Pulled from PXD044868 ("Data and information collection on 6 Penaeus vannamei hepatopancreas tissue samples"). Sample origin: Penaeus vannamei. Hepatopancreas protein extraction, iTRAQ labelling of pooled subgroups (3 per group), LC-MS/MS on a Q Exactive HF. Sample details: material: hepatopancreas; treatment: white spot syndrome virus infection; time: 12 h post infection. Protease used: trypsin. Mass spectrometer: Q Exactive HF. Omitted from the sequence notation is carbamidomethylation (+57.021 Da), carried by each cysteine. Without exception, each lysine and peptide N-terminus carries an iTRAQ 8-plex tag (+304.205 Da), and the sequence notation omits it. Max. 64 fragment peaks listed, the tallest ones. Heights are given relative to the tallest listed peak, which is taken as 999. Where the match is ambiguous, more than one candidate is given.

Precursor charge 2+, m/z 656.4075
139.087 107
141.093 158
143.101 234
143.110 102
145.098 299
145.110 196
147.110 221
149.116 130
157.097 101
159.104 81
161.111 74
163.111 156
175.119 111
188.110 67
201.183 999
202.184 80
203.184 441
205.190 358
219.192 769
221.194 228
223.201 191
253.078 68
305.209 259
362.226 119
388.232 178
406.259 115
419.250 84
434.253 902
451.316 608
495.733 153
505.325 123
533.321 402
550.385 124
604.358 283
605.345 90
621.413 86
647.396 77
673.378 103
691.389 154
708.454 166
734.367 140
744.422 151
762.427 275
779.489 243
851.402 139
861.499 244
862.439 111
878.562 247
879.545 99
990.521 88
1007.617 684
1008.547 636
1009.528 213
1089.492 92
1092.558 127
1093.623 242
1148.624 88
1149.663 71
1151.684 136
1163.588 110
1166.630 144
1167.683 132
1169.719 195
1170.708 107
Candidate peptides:
#1 EVASAVK - 0.99
PTMs: only the fixed ones
Elemental formula: C44[13C]14H102N14[15N]2O17
Bond coverage: 6 of 6
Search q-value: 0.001
Measured neutral mass: 1310.800 Da
Order not shown by the fragments: none
Labelled peaks: tag ion = 305.209; a1 = 406.259; b1 = 434.253; y1 = 451.316; a2 = 505.325; b2 = 533.321; y2 = 550.385; b3 = 604.358; precursor-H2O(2+) = 647.396; b4-H2O = 673.378; b4 = 691.389; y4 = 708.454; b5-H2O = 744.422; b5 = 762.427; y5 = 779.489; b6 = 861.499; y6 = 878.562